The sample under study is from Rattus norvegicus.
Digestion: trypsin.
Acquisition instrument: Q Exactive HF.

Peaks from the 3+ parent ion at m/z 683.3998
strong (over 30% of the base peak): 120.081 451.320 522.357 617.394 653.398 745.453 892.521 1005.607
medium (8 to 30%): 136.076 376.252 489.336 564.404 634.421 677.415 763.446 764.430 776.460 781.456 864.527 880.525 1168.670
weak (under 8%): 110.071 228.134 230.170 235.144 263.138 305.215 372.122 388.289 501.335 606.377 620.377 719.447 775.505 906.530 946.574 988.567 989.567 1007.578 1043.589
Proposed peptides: {"[+304.2071]-ALQQFLYVQMAK[+304.2071]": 0.99}
Calculated monoisotopic mass: 2047.1785 Da
Precursor error: -0.5 ppm
Matched intensity: 83%
Cleavages seen: 11 of 11
Measured neutral mass: 2047.178 Da
Residues the ladder does not order: none
Peak assignments: 120.081: imm. F, 136.076: imm. Y, 228.134: internal-VQ, 235.144: internal-YV-28, 263.138: internal-YV, 305.215: cleaved tag, 376.252: b1, 451.320: y1, 489.336: b2, 522.357: y2, 617.394: b3, 653.398: y3, 745.453: b4, 763.446: y4-18, 764.430: y4-17, 781.456: y4, 864.527: a5, 880.525: y5, 892.521: b5, 1005.607: b6, 1043.589: y6, 1168.670: b7